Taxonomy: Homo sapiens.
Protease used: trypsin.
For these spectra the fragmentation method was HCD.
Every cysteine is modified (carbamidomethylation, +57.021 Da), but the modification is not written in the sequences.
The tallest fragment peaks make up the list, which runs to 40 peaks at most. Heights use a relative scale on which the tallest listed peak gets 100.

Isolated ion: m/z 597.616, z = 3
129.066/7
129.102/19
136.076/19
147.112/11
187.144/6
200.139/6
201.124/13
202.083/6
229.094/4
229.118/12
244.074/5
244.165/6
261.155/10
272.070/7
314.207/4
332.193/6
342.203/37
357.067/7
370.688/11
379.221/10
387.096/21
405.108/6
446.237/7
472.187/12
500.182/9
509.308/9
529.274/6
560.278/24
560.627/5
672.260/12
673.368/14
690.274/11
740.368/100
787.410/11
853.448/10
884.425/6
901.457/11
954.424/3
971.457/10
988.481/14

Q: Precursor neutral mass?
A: Applying (m/z − 1.00728) × 3 yields 1789.826 Da.

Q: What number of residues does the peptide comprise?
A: Residues: 16.

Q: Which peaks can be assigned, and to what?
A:
147.112: y1 +K
261.155: y2 +N
332.193: y3 +A
446.237: y4 +N
560.278: y5 +N
673.368: y6 +L
787.410: y7 +N
901.457: y8 +N
988.481: y9 +S
405.108: b3 +ECD
690.274: b6 +IAT
129.102: y1-H2O
884.425: y8-NH3
971.457: y9-NH3
272.070: b2-H2O
387.096: b3-H2O
500.182: b4-H2O
672.260: b6-H2O

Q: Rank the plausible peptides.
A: ECDIATLSNNLNNANK
Reliability: near certain
Alternative assignments: n/a

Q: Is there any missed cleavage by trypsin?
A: None present.

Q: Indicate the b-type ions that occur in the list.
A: b3 and b6.

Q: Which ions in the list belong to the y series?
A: y1, y2, y3, y4, y5, y6, y7, y8 and y9.

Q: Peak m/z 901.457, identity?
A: m/z 901.457 is identified as y8, representing the last 8 residues (NNLNNANK), charge 1+.